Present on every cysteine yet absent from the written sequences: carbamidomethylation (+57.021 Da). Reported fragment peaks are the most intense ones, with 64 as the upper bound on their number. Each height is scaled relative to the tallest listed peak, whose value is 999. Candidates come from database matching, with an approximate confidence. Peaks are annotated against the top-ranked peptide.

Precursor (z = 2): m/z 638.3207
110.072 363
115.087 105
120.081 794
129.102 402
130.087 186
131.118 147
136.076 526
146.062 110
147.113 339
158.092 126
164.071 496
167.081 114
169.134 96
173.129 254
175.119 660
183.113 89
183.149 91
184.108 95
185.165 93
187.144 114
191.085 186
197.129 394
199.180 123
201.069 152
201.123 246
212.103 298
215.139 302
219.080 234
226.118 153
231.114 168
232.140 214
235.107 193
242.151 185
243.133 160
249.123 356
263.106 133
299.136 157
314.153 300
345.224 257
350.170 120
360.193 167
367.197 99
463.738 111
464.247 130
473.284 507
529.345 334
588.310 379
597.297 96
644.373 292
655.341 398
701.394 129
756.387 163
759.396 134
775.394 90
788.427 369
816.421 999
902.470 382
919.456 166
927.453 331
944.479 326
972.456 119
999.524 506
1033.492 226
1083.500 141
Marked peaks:
120.08	immonium F
158.09	y1-NH3
175.12	y1
249.12	a2
299.14	int. PNS
473.28	y4
588.31	y5
701.39	y6
788.43	y7
902.47	y8
999.52	y9
Suggested sequence: EFPNSLDGIQR, almost certain, 99%
Mods: none
Molecular formula: C55H86N16O19
Intensity explained: 27%
Backbone bonds with an ion: 7 of 10
Measured neutral mass: 1274.627 Da
Stretches of unproven order: E1-F2, G8-Q10

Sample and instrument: Organisms in this study: Spodoptera frugiperda and Trichoplusia ni. Recorded for this sample: strain: Sf21; material: cells; extract: tryptic peptides, high pH reversed-phase prefractionated; method: MaxQuant Andromeda peak list, HCD FTMS. Peptides were generated by digestion with trypsin. Fragments with a clear isotope pattern were recalculated as singly charged ions.